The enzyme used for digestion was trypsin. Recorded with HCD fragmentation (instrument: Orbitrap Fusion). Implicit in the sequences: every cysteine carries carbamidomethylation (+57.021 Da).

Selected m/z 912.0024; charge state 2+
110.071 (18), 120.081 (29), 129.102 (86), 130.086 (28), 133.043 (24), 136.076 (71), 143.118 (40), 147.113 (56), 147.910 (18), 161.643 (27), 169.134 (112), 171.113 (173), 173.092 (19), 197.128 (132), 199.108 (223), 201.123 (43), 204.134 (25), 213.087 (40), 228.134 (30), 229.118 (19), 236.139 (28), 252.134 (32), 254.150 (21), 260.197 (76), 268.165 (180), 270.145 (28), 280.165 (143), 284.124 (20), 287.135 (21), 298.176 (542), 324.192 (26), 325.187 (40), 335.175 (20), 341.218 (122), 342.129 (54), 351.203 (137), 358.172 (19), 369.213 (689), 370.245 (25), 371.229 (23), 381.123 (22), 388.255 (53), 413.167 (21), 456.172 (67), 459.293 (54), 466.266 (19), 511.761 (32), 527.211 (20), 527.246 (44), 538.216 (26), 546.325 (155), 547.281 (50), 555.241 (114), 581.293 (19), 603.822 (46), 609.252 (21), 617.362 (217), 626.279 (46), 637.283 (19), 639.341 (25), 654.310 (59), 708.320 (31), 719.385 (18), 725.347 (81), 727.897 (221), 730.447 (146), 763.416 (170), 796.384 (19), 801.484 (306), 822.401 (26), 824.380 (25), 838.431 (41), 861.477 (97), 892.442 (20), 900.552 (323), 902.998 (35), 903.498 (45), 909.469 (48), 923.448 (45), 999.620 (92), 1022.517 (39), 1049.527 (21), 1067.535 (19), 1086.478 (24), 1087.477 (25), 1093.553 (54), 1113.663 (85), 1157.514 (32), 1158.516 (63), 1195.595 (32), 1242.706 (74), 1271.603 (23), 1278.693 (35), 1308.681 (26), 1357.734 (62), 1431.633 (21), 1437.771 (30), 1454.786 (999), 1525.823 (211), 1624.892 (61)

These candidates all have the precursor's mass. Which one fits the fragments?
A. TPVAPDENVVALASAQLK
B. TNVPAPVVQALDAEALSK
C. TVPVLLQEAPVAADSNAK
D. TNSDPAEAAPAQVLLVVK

Selected: A, TPVAPDENVVALASAQLK.

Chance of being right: 99%
Ion assignments: 147.113 y1; 260.197 y2; 388.255 y3; 459.293 y4; 546.325 y5; 617.362 y6; 730.447 y7; 801.484 y8; 900.552 y9; 999.620 y10; 1113.663 y11; 1242.706 y12; 1357.734 y13; 1454.786 y14; 727.897 y14(2+); 1525.823 y15; 763.416 y15(2+); 1624.892 y16; 861.477 y17(2+); 199.108 b2; 298.176 b3; 369.213 b4; 466.266 b5; 581.293 b6; 824.380 b8; 923.448 b9; 1022.517 b10; 1093.553 b11; 129.102 y1-18; 130.086 y1-17; 370.245 y3-18; 371.229 y3-17; 1437.771 y14-17; 719.385 y14-17(2+); 280.165 b3-18; 351.203 b4-18; 171.113 a2; 341.218 a4; 796.384 a8; 902.998 prec-18(2+); 169.134 internal PV-28; 197.128 internal PV; 213.087 internal PD; 268.165 internal PVA; 284.124 internal APD; 287.135 internal SAQ; 342.129 internal PDE; 358.172 internal ASAQ; 413.167 internal APDE; 456.172 internal PDEN; 555.241 internal PDENV; 654.310 internal PDENVV; 903.498 prec-18(2+) 13C
Likely also present: AVGYCIADSLSDAYMGK (2+, m/z 910.92): 204.134 y2; 228.134 b3; 335.175 y3; 1086.478 y10; 1157.514 y11